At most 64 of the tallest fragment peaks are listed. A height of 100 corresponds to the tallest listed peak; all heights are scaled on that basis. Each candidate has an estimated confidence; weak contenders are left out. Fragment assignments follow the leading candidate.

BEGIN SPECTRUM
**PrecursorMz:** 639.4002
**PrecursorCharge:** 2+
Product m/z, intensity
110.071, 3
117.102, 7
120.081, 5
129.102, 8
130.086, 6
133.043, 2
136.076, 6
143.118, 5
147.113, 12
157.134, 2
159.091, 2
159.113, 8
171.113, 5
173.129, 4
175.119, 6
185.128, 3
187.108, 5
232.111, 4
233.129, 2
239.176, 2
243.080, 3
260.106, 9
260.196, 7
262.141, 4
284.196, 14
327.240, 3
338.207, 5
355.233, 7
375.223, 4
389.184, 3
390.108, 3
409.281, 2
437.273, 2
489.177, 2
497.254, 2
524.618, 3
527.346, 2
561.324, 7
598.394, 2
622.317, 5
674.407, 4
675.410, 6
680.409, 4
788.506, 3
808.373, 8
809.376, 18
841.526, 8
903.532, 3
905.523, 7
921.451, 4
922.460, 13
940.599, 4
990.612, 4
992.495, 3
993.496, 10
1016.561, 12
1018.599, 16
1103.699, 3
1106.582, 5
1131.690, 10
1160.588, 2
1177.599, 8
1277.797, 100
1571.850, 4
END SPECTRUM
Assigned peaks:
147.113,y1 +K
260.196,y2 +L
598.394,y5 +PQL
841.526,y7 +SR
940.599,y8 +V
527.346,y9++ +L
338.207,b3 +[-17.0265]-QLL
437.273,b4 +V
680.409,b6 +SR
905.523,b8 +PQ
1018.599,b9 +L
1131.690,b10 +L
129.102,y1-H2O
130.086,y1-NH3
409.281,a4
990.612,a9
1103.699,a10
1277.797,prec
Peptide: [-17.0265]-QLLVSRPQLLK
ID confidence: 99%
Close rivals: none in contention
Explained intensity: 46%; Cleavages seen: 7 of 10; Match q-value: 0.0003; Precursor neutral mass: 1276.786 Da; Order not fixed by the main ion series: Q1-L2, S5-R6, P7-Q8

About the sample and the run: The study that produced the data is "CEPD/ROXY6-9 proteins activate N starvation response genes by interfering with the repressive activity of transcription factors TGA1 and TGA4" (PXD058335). Species of origin: Arabidopsis thaliana. Experimental condition: strain: Col-0; material: root; treatment: biotin 150 µM, 1 h; extract: streptavidin pull-down of biotinylated proteins. The protease here was trypsin. Instrument | Q Exactive HF. The peak lists were processed by MaxQuant, which moves fragments of known charge to their 1+ m/z.